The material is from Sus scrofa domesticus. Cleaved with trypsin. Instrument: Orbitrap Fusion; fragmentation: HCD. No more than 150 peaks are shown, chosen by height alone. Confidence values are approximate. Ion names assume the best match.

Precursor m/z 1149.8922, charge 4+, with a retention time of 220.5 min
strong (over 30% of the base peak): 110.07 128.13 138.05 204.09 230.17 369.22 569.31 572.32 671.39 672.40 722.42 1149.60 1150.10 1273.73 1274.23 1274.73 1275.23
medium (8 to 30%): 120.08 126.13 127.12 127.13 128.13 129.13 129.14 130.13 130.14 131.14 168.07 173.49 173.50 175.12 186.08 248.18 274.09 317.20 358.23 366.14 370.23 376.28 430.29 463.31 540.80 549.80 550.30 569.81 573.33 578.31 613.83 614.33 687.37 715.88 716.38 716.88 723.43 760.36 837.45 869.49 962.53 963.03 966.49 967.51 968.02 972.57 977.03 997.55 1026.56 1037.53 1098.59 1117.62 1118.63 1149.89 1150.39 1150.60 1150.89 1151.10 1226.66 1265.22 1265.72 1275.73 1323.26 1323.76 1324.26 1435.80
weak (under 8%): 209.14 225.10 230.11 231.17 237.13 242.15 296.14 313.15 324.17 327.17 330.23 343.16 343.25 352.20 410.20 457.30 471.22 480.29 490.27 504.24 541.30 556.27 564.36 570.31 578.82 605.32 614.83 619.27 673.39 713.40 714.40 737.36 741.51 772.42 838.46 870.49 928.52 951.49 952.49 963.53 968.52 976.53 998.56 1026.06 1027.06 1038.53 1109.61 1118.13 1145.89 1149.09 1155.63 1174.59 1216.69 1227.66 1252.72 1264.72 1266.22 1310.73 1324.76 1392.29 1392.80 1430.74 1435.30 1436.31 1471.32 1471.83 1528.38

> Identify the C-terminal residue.
Lysine [K].

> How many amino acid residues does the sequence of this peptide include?
40 residues.

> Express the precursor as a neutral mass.
Evaluating 4 × (m/z − 1.00728) gives 4595.540 Da.

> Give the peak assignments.
376.28: y1, 463.31: y2, 564.36: y3, 722.42: y5, 837.45: y6, 966.49: y7, 1037.53: y8, 1174.59: y9, 1273.73: y22^2, 1323.26: y23^2, 1435.30: y25^2, 358.23: b1, 457.30: b2, 572.32: b3, 671.39: b4, 869.49: b6, 997.55: b7, 1226.66: b10, 1430.74: b12, 976.53: b17^2, 1026.06: b18^2, 1216.69: y21-17^2, 1264.72: y22-18^2, 1265.22: y22-17^2, 967.51: b17-18^2, 330.23: a1, 1149.89: prec^4, 209.14: int(HV-28), 225.10: int(SH), 230.11: int(TQ), 237.13: int(HV), 242.15: int(LQ), 296.14: int(ASH), 324.17: int(SHV), 327.17: int(PTQ), 556.27: int(PTQTGA), 110.07: immonium H, 120.08: immonium F, 230.17: cleaved tag, 126.13: tag reporter, 127.12: tag reporter, 127.13: tag reporter, 128.13: tag reporter, 128.13: tag reporter, 129.13: tag reporter, 129.14: tag reporter, 130.13: tag reporter, 130.14: tag reporter, 131.14: tag reporter, 231.17: cleaved tag 13C, 573.33: b3 13C, 672.40: b4 13C, 673.39: b4 13C2, 723.43: y5 13C, 838.46: y6 13C, 870.49: b6 13C, 968.02: b17-18^2 13C, 968.52: b17-18^2 13C2, 977.03: b17^2 13C, 998.56: b7 13C, 1026.56: b18^2 13C, 1027.06: b18^2 13C2, 1038.53: y8 13C, 1227.66: b10 13C, 1265.72: y22-17^2 13C, 1266.22: y22-17^2 13C2, 1274.23: y22^2 13C, 1274.73: y22^2 13C2, 1275.23: y22^2 13C3, 1323.76: y23^2 13C, 1324.26: y23^2 13C2, 1324.76: y23^2 13C3, 1435.80: y25^2 13C, 1436.31: y25^2 13C2

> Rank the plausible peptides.
(+229.16)-QVDVPTQTGAFGILASHVPTLQVLRPGLVVVHAEDGTTSK(+229.16) 0.99

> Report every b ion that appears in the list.
b1, b2, b3, b4, b6, b7, b10, b12, b17 and b18.

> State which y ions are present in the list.
y1, y2, y3, y5, y6, y7, y8, y9, y22, y23 and y25.